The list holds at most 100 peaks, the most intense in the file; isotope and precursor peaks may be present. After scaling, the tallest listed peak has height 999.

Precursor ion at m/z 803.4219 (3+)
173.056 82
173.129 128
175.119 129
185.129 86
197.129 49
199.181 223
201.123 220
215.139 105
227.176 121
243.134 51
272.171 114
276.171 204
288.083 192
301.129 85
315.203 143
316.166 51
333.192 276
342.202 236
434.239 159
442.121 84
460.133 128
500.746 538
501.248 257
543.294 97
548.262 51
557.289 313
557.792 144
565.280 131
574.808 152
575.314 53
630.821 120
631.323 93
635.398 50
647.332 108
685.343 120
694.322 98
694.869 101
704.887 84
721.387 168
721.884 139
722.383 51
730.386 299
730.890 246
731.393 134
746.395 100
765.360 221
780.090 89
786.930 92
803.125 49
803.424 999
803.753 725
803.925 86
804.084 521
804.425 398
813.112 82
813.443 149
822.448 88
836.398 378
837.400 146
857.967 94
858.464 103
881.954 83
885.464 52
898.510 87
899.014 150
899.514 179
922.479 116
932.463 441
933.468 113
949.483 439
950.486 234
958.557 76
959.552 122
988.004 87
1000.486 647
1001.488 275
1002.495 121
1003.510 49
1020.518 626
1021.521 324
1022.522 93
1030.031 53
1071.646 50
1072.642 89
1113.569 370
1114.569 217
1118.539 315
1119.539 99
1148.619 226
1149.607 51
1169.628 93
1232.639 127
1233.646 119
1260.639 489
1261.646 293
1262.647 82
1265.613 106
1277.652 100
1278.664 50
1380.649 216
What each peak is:
ion	m/z
y2 +WK	333.192
y3 +T	434.239
y4 +M	565.280
y5 +E	694.322
y6 +A	765.360
y7 +A	836.398
y8 +L	949.483
y9 +A	1020.518
y10 +K	1148.619
y10^2	574.808
y12^2 +LF	704.887
b2 +YH	301.129
b5 +REV	685.343
b7 +SL	885.464
b8 +D	1000.486
b8^2	500.746
b9 +L	1113.569
b9^2	557.289
b10 +F	1260.639
b10^2	630.821
b11^2 +K	694.869
b12^2 +A	730.386
b13^2 +L	786.930
b14^2 +A	822.448
b15^2 +A	857.967
b17^2 +EM	988.004
y2-17	316.166
y8-17	932.463
b12-18^2	721.387
b14-18^2	813.443
a10	1232.639
precursor^3	803.424
internal SL-28	173.129
internal AL	185.129
internal SL	201.123
internal FK	276.171
internal LDL	342.202
b8^2 iso1	501.248
b9^2 iso1	557.792
y10^2 iso1	575.314
b10^2 iso1	631.323
b12-18^2 iso1	721.884
b12-18^2 iso2	722.383
b12^2 iso1	730.890
b12^2 iso2	731.393
precursor^3 iso1	803.753
precursor^3 iso2	804.084
precursor^3 iso3	804.425
y7 iso1	837.400
b15^2 iso1	858.464
y8-17 iso1	933.468
y8 iso1	950.486
b8 iso1	1001.488
b8 iso2	1002.495
y9 iso1	1021.521
y9 iso2	1022.522
b9 iso1	1114.569
a10 iso1	1233.646
b10 iso1	1261.646
b10 iso2	1262.647
Assignment: YHREVSLDLFKALAAEMTWK 0.99
Modified residues: none
Calculated monoisotopic mass: 2407.2358 Da
Precursor mass error: +3.3 ppm
Intensity explained: 77%
Bonds covered: 14 of 19
Neutral mass: 2407.244 Da
Residues whose order the peaks leave open: Y1-H2, R3-V5, S6-L7, W19-K20

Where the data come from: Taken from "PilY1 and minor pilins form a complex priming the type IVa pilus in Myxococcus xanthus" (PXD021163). This sample is of Myxococcus xanthus DK 1622 origin. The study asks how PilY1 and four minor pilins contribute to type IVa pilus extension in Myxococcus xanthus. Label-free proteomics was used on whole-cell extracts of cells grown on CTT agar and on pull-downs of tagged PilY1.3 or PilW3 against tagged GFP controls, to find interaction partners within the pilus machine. Conditions of this sample: strain: DK1622 derivative. Proteins were digested with trypsin. Instrument for these spectra: Q Exactive.